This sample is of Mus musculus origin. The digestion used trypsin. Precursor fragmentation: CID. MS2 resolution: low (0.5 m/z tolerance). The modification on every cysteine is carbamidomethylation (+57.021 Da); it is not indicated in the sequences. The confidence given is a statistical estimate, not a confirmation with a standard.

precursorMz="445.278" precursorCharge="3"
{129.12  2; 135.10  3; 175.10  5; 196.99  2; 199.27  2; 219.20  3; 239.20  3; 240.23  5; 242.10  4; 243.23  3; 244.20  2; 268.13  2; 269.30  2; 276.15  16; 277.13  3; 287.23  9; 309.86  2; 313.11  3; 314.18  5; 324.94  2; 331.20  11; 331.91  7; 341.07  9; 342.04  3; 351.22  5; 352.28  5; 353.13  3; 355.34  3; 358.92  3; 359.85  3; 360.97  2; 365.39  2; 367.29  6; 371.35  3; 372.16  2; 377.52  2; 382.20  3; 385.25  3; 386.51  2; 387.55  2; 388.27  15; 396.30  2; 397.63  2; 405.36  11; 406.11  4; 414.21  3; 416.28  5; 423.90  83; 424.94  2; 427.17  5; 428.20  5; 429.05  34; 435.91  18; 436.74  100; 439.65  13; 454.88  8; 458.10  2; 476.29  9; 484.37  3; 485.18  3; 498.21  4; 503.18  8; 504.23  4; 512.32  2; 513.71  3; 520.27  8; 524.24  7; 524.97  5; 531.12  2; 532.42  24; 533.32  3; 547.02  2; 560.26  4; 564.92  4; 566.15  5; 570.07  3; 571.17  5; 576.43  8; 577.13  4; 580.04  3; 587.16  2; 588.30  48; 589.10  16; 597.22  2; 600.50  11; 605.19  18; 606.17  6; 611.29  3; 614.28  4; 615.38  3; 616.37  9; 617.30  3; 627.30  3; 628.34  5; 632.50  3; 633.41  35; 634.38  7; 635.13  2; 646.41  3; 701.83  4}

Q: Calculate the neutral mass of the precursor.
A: Result 1332.812 Da; calc: (m/z − 1.00728) × 3.

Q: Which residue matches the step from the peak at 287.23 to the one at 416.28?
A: The spacing of 129.05 matches glutamate (E), whose residue mass is 129.04.

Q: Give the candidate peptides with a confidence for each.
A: K(+6.02)ATVNLLGDEK(+6.02)K(+6.02) (0.99)

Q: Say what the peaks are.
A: 588.30 is y5 | 633.41 is b6 | 589.10 is y5 isotope | 388.27 is b4-H2O | 439.65 is parent-H2O³⁺ | 600.50 is y11²⁺ | 287.23 is y2 | 503.18 is b5-NH3 | 520.27 is b5 | 634.38 is b6 isotope | 416.28 is y3

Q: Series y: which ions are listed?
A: y2, y3, y5 and y11.